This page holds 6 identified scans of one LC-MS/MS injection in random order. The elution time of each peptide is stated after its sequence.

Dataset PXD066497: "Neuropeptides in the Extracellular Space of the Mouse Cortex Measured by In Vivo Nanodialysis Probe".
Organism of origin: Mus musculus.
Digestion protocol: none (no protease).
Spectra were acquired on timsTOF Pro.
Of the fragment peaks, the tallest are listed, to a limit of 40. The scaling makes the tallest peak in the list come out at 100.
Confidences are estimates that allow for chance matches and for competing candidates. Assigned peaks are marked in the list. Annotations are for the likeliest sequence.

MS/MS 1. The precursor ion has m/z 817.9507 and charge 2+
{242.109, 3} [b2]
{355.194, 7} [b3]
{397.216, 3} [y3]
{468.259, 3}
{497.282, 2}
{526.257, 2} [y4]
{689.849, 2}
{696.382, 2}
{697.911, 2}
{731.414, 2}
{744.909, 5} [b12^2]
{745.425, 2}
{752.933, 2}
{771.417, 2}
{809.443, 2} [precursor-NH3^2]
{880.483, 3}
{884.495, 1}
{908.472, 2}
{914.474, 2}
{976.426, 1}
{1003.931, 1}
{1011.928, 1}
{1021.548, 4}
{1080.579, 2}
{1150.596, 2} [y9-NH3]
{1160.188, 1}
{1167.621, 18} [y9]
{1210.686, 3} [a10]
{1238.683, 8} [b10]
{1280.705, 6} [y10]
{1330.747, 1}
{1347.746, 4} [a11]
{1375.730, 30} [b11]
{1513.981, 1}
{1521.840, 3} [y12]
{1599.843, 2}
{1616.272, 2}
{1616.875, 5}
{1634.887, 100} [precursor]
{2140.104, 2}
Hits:
1) [+42.0106]-AQILPIRFQEHLQ (confidence 99%)
Recorded at 21.0 min

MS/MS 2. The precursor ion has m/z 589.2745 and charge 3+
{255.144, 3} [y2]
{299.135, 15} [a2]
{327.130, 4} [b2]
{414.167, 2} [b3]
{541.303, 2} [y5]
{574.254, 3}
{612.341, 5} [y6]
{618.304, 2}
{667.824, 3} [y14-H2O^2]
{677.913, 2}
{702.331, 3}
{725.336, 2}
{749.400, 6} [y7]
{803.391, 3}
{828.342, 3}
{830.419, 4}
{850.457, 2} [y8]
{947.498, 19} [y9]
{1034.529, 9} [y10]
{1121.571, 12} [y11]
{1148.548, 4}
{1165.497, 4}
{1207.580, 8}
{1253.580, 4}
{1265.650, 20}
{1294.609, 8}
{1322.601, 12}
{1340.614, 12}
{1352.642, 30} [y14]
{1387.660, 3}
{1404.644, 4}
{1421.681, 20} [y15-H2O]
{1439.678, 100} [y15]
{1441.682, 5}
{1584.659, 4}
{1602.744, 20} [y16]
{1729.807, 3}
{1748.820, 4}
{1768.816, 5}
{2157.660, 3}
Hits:
1) YYSSGSSSPTHAKSAHV (confidence 99%)
Recorded at 6.9 min

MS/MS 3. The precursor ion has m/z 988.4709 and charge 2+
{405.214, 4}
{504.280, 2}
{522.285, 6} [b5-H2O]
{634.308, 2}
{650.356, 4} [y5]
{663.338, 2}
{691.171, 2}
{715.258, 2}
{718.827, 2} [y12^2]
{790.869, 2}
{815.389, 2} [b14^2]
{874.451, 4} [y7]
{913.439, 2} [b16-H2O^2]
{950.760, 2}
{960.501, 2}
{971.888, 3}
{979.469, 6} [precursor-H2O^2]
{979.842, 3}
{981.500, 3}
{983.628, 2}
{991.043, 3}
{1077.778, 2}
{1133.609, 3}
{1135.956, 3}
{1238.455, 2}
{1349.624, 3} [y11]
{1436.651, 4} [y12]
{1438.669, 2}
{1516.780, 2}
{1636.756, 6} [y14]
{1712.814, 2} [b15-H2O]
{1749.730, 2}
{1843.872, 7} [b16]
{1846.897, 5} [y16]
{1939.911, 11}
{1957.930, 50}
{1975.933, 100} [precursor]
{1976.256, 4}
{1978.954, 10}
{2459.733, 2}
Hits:
1) EPITVSSEQMSHFRTLN (confidence 99%)
Recorded at 14.6 min

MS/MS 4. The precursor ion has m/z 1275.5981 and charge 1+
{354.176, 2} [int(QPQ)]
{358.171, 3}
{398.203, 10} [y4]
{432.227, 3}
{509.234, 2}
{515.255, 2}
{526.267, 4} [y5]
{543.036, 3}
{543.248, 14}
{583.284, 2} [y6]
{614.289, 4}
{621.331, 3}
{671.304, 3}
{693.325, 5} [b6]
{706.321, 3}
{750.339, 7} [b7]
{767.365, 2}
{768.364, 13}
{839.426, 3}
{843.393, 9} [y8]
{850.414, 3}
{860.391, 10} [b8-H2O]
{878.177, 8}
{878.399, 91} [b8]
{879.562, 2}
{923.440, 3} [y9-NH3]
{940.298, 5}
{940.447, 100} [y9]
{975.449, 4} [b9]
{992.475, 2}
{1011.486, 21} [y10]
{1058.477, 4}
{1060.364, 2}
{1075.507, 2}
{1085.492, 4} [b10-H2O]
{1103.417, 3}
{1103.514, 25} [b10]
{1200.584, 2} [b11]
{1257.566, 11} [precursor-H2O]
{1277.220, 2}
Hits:
1) YTAPPYGQPQPG (confidence 99%)
Recorded at 11.2 min

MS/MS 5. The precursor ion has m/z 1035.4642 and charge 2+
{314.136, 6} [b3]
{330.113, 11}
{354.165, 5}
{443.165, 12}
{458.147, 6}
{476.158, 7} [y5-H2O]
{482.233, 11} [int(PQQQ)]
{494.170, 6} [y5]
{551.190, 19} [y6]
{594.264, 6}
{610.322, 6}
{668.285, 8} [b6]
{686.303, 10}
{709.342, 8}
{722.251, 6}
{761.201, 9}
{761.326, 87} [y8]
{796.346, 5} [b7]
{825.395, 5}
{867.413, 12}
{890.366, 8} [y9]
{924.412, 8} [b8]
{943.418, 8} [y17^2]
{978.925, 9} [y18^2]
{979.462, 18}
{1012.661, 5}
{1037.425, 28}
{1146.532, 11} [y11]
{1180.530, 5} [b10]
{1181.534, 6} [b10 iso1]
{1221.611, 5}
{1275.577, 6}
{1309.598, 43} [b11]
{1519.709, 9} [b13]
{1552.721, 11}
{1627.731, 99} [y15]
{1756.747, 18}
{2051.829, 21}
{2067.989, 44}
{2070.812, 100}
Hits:
1) [+42.0106]-AAEEPQQQKQEPLGSDSEG (confidence 99%)
Recorded at 10.3 min

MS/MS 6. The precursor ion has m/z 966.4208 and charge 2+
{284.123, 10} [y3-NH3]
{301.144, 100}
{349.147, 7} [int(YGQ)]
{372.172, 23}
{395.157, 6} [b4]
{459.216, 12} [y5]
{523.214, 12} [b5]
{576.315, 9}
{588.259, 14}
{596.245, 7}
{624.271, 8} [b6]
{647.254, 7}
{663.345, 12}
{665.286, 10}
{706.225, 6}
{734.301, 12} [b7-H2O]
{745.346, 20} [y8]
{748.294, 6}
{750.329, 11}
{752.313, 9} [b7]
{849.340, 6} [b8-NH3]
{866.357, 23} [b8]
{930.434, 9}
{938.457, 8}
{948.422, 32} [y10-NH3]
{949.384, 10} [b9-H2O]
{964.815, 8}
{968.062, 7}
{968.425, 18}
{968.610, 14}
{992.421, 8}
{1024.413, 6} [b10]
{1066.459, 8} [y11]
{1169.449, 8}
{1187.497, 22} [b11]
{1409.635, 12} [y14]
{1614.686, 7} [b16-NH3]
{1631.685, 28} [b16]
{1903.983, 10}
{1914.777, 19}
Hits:
1) SSYGQTQNTGYGTQSAPQG (confidence 99%)
Recorded at 9.2 min